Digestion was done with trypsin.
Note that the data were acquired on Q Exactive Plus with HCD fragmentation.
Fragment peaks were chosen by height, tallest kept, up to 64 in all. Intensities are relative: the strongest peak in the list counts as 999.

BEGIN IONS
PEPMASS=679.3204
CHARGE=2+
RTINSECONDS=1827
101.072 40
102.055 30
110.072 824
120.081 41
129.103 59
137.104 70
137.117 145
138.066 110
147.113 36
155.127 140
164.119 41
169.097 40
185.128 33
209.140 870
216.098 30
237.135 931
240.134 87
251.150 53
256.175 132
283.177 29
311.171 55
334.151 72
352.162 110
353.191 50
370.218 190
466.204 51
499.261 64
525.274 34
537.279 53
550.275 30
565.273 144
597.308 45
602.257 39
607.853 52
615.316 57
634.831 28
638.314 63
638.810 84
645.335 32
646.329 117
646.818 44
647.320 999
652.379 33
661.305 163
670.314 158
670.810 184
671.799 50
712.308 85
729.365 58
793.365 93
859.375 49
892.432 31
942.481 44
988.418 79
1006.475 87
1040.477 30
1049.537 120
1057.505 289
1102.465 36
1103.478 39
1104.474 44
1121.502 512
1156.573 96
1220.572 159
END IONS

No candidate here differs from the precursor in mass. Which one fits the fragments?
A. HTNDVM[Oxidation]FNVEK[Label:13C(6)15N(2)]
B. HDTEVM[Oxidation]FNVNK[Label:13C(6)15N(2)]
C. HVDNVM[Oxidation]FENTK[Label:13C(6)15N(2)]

Selected: C, HVDNVM[Oxidation]FENTK[Label:13C(6)15N(2)]. Matching the b and y ions to the spectrum gives 3 for A, 3 for B and 19 for C.

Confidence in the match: firm, 99%
Fragment ions: [(102.06, "Imm-E"), (110.07, "Imm-H"), (120.08, "Imm-F"), (137.12, "y1-H2O+"), (155.13, "y1+"), (209.14, "a2+"), (216.10, "internal NT"), (237.14, "b2+"), (256.18, "y2+"), (334.15, "b3-H2O+"), (352.16, "b3+"), (353.19, "y3-NH3+"), (370.22, "y3+"), (466.20, "b4+"), (499.26, "y4+"), (537.28, "a5+"), (565.27, "b5+"), (602.26, "b10++"), (646.33, "y5+"), (647.32, "parent-CH4SO++"), (670.31, "parent-H2O++"), (670.81, "parent-NH3++"), (712.31, "b6+"), (729.37, "y6-CH4SO+"), (793.37, "y6+"), (859.38, "b7+"), (892.43, "y7+"), (942.48, "y8-CH4SO+"), (988.42, "b8+"), (1006.48, "y8+"), (1057.51, "y9-CH4SO+"), (1102.47, "b9+"), (1104.47, "y9-NH3+"), (1121.50, "y9+"), (1156.57, "y10-CH4SO+"), (1220.57, "y10+")]